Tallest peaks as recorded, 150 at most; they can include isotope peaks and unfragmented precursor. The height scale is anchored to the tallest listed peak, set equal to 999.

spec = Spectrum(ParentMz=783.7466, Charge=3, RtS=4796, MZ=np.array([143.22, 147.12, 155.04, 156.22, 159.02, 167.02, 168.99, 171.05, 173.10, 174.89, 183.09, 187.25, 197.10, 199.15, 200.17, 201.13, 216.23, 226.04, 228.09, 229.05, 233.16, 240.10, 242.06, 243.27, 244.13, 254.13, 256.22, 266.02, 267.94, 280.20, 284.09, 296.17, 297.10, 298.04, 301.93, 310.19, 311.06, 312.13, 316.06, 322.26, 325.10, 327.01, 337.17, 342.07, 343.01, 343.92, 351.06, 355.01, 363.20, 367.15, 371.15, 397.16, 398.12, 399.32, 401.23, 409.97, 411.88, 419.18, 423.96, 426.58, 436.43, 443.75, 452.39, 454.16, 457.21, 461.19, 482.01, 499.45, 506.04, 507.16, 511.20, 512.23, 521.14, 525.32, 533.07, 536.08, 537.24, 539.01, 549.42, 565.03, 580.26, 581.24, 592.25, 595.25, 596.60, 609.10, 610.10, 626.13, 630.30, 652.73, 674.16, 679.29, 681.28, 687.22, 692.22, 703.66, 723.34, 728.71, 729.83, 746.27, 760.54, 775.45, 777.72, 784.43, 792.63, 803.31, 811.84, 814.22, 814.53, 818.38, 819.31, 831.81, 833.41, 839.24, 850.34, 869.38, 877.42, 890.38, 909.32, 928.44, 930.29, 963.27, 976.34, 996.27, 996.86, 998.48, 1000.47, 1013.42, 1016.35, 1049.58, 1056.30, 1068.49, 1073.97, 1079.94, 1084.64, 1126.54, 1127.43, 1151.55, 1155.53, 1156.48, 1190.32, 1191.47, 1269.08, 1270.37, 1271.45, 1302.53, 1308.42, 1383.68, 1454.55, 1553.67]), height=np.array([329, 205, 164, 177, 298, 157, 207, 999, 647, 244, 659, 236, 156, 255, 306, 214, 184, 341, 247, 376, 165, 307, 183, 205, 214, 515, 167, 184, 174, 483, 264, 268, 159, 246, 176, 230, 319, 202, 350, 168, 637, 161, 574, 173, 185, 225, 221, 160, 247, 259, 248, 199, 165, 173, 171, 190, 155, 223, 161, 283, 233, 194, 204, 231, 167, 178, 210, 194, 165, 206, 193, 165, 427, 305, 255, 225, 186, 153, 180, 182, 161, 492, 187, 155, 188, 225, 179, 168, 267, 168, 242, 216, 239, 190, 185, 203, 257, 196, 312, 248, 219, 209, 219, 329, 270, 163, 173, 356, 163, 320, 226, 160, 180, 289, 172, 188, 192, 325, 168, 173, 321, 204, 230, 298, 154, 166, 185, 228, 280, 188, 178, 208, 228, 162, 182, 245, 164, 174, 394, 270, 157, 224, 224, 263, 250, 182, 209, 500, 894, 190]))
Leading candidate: AVATVGPISVAIDAGHASFQFYK (99%)
Chemical formula: C109H165N27O31
Precursor mass error: +0.6 ppm
Intensity explained: 17%
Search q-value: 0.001
Neutral mass: 2348.218 Da
Order not shown by the fragments: A1-V2, T4-S9, I12-D13, A14-H16, S18-Q20
Identified fragments: 143.22 = a2 | 147.12 = y1 | 171.05 = b2 | 229.05 = y3²⁺ | 242.06 = b3 | 310.19 = y2 | 325.10 = b4-H2O | 457.21 = y3 | 692.22 = y12²⁺ | 819.31 = y6 | 877.42 = y16²⁺ or b10-H2O | 890.38 = y7 | 1155.53 = y10 | 1156.48 = y10+i | 1383.68 = y12 | 1454.55 = y13 | 1553.67 = y14

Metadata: The sample was digested using trypsin. The technique used to fragment the peptides was HCD. The fragment scans are low resolution (about ±0.5 m/z).